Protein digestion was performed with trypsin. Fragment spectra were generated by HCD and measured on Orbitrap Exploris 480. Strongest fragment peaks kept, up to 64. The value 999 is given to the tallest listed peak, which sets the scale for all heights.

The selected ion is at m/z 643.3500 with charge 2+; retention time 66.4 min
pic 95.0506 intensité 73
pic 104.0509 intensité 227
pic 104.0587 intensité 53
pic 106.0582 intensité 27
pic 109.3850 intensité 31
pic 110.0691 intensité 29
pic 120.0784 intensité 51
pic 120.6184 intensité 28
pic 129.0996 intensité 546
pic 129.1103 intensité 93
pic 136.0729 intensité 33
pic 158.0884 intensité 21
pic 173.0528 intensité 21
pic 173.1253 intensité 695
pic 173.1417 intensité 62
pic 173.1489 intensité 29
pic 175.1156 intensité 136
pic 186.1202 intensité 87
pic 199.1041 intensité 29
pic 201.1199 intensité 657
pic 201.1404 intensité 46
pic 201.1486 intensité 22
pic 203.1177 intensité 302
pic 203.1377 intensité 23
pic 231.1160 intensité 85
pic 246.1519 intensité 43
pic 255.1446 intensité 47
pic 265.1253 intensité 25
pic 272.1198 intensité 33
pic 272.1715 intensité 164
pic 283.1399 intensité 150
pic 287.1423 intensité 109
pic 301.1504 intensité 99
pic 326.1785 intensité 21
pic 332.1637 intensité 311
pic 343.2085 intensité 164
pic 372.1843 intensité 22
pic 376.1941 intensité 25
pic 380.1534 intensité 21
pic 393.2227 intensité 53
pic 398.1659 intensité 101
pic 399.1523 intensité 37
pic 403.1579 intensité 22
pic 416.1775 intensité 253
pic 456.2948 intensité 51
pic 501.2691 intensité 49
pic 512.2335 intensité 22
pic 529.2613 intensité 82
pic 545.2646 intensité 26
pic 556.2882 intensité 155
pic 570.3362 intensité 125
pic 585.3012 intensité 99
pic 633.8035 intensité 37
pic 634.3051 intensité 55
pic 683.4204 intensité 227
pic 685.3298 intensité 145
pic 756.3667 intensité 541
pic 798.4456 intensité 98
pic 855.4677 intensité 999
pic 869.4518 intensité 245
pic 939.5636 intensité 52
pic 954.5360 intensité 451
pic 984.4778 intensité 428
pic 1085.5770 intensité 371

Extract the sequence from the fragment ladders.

The 2+ precursor ion, m/z 643.3500, has neutral mass 1284.685 Da.

y series from the C-terminal end, starting value H2O + H+ (19.018):
y2 272.1715: +253.1537 = a gap (could be P + R, in either order)
y3 343.2085: +71.0370 = A
y4 456.2948: +113.0863 = L/I
y5 570.3362: +114.0414 = N
y6 683.4204: +113.0842 = L/I
y7 798.4456: +115.0252 = D
y8 855.4677: +57.0221 = G
y9 954.5360: +99.0683 = V
y10 1085.5770: +131.0410 = M
Remainder from the last y ion to MH+: 200.12 = a gap (could be L/I + S, or T + V, in either order)

Partial sequence: [gap 200.12]MVGDLNLA[gap 253.1537]. L is written for L/I.

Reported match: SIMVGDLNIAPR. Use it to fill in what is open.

The gap of 200.12 is SI, calculated 200.116.
The gap of 253.1537 is PR, calculated 253.154.
Whole peptide: calculated 1284.686 Da, measured 1284.685.

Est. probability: 0.99
Matched peaks: immonium M = 104.0509; int MV = 231.1160; y(2)-NH3 = 255.1446; y(2) = 272.1715; y(3)-NH3 = 326.1785; b(3) = 332.1637; y(3) = 343.2085; y(4) = 456.2948; y(5) = 570.3362; y(6) = 683.4204; y(7) = 798.4456; y(8) = 855.4677; y(9) = 954.5360; y(10) = 1085.5770